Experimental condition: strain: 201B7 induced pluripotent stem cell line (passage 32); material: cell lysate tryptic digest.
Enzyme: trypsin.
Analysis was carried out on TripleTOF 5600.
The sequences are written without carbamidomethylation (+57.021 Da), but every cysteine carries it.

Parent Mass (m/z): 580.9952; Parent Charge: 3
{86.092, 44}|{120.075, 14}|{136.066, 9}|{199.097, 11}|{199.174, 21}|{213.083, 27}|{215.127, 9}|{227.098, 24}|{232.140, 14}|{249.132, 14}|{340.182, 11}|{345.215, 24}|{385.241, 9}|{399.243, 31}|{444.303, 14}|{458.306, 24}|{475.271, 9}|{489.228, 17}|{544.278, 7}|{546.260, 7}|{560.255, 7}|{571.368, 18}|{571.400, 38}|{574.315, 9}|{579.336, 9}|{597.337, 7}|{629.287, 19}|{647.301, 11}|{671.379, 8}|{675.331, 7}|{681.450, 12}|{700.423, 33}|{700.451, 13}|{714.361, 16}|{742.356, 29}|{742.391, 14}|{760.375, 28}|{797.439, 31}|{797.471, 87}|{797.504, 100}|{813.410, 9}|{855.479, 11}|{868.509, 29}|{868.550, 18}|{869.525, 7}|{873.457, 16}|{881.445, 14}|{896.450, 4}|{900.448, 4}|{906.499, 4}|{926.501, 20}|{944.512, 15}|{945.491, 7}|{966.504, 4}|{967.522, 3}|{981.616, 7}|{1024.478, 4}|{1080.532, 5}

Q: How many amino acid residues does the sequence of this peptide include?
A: It has 16 residues.

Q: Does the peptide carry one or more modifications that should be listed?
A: No, none to report.

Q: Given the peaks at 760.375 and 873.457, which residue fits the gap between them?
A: The interval measures 113.082 and matches leucine or isoleucine (L/I), residue mass 113.084.

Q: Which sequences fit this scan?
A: ILGTPDYLAPELLLGR (confidence 99%)

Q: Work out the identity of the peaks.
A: 232.140 y2+; 340.182 int. PEL; 345.215 y3+; 385.241 b4+; 399.243 y7++; 458.306 y4+; 489.228 int. PDYL; 571.400 y5+; 700.423 y6+; 742.391 b7-H2O+; 760.375 b7+; 797.471 y7+; 868.509 y8+; 873.457 b8+; 926.501 b9-H2O+; 944.512 b9+; 981.616 y9+

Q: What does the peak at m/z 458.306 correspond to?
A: The ion y4+ accounts for m/z 458.306: the last 4 residues (LLGR), charge 1+.

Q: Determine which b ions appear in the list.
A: b4, b7, b8 and b9.

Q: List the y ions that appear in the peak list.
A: y2, y3, y4, y5, y6, y7, y8 and y9.